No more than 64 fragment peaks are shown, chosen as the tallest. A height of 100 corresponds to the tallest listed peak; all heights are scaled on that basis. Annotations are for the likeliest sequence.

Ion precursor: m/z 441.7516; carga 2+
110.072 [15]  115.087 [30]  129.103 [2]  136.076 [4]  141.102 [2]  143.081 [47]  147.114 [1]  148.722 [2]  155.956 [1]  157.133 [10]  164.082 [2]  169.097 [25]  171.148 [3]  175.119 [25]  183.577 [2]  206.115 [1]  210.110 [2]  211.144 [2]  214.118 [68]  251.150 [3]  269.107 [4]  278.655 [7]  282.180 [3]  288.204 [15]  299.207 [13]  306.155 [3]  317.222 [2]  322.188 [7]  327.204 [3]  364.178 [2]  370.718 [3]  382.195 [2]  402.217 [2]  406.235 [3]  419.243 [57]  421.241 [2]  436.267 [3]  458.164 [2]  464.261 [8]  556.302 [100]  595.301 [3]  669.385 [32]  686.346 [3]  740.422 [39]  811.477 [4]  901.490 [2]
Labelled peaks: 110.072: immonium H, 115.087: a2+, 143.081: b2+, 175.119: y1+, 214.118: b3+, 251.150: int LH, 269.107: int HM, 278.655: y4++, 288.204: y2+, 299.207: a4+, 322.188: int ALH, 327.204: b4+, 370.718: y6++, 402.217: y3-NH3+, 406.235: y7++, 419.243: y3+, 436.267: a5+, 464.261: b5+, 556.302: y4+, 595.301: b6+, 669.385: y5+, 740.422: y6+
Candidate sequences:
* AAALHMLR	very strong, 99%
Calculated mass: 881.4905 Da; Matched intensity: 85%; Observed mass: 881.489 Da; Stretches of unproven order: none

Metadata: The sample derives from Homo sapiens. The peptide ions were fragmented by HCD.